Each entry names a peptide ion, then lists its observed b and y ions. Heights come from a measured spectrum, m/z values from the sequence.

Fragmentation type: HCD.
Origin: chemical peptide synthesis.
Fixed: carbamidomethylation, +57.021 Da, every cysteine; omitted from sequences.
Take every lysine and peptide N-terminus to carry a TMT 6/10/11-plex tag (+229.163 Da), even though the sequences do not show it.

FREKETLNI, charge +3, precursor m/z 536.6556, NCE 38
132.102 [83.3] [y_1+]
246.145 [100.0] [y_2+]
267.173 [33.3] [b_2++]
331.695 [16.7] [b_3++]
377.239 [16.7] [b_1+]
574.845 [33.3] [b_5++]
616.364 [50.0] [y_8++]
625.369 [66.7] [b_6++]
662.382 [66.7] [b_3+]
681.911 [50.0] [b_7++]
738.932 [100.0] [b_8++]

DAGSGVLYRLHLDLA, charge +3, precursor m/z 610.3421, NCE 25
203.139 [32.0] [y_2+]
431.250 [8.0] [y_4+]
557.324 [12.0] [y_9++]
568.309 [8.0] [y_5+]
574.817 [20.0] [b_9++]
617.309 [24.0] [b_5+]
631.359 [28.0] [b_10++]
699.888 [100.0] [b_11++]
716.378 [24.0] [b_6+]
756.430 [48.0] [b_12++]
813.944 [92.0] [b_13++]
829.462 [8.0] [b_7+]
870.486 [8.0] [b_14++]
1000.557 [12.0] [y_8+]
1113.641 [8.0] [y_9+]

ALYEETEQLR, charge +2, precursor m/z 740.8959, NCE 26
175.119 [88.0] [y_1+]
288.203 [9.0] [y_2+]
301.207 [100.0] [b_1+]
414.291 [83.0] [b_2+]
416.262 [60.0] [y_3+]
545.304 [8.0] [y_4+]
577.355 [44.0] [b_3+]
646.352 [58.0] [y_5+]
706.397 [61.0] [b_4+]
775.394 [46.0] [y_6+]
835.440 [74.0] [b_5+]
904.437 [35.0] [y_7+]
936.488 [29.0] [b_6+]
1065.530 [61.0] [b_7+]
1067.500 [71.0] [y_8+]
1180.584 [64.0] [y_9+]
1193.589 [42.0] [b_8+]
1306.673 [28.0] [b_9+]

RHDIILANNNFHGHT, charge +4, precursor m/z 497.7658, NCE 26
120.066 [33.3] [y_1+]
226.106 [16.7] [y_4++]
257.124 [8.3] [y_2+]
299.640 [16.7] [y_5++]
314.146 [25.0] [y_3+]
319.682 [75.0] [b_3++]
356.662 [16.7] [y_6++]
376.224 [8.3] [b_4++]
413.683 [8.3] [y_7++]
432.766 [25.0] [b_5++]
451.205 [58.3] [y_4+]
464.263 [16.7] [b_10+++]
489.308 [33.3] [b_6++]
524.827 [75.0] [b_7++]
558.972 [8.3] [b_12+++]
577.980 [8.3] [b_13+++]
581.848 [100.0] [b_8++]
598.273 [33.3] [y_5+]
623.666 [41.7] [b_14+++]
638.870 [83.3] [b_9++]
675.849 [8.3] [y_12++]
695.891 [58.3] [b_10++]
712.316 [8.3] [y_6+]
769.425 [8.3] [b_11++]